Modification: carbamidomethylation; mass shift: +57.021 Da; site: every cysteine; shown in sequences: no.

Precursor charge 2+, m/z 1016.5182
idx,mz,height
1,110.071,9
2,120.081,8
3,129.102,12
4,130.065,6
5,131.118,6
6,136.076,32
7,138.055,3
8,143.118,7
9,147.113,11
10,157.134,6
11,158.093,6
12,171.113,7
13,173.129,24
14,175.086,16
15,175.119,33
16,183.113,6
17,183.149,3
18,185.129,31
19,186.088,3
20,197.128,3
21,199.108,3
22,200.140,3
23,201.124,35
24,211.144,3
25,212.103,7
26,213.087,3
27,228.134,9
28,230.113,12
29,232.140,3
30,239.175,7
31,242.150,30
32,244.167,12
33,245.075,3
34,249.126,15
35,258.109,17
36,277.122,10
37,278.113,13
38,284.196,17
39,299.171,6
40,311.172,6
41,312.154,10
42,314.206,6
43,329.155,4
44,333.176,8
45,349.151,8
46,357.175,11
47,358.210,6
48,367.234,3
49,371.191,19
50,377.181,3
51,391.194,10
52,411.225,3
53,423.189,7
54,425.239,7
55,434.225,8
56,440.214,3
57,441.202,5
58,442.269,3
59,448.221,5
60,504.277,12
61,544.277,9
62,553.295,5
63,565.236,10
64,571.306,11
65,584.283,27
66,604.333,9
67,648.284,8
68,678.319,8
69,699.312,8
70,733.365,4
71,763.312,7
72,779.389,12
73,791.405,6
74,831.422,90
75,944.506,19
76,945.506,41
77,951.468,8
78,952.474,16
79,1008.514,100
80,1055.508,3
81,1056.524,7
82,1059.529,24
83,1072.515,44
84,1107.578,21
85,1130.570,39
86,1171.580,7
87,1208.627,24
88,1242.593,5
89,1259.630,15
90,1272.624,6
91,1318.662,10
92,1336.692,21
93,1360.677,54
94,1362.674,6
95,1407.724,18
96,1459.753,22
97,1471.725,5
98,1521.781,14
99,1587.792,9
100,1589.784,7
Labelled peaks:
175.119 y1
648.284 y4
763.312 y5
1072.515 y8
1171.580 y9
1272.624 y10
1471.725 y12
185.129 b2
284.196 b3
158.093 y1-NH3
584.283 y4-CH4SO
699.312 y5-CH4SO
1008.514 y8-CH4SO
1107.578 y9-CH4SO
1208.627 y10-CH4SO
1336.692 y11-CH4SO
1407.724 y12-CH4SO
951.468 y16-NH3 2+
544.277 b5-NH3
157.134 a2
136.076 imm Y
Candidate peptides:
- LAVYNAQTVPLVDYYM(ox)R (secure, 99%)
Formula: C93H142N22O27S; Explained intensity: 33%; Bond coverage: 9 of 16; Order not shown by the fragments: L1-A2, Y4-N5, A6-Q7, P10-V12, Y14-M16

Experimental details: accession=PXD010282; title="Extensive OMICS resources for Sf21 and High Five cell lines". The study's record names Spodoptera frugiperda and Trichoplusia ni. The sample: strain: Sf21; material: cells; extract: tryptic peptides, high pH reversed-phase prefractionated; method: MaxQuant Andromeda peak list, HCD FTMS. Digestion: trypsin. Fragment m/z values are singly charged equivalents where a charge could be assigned, and as recorded otherwise.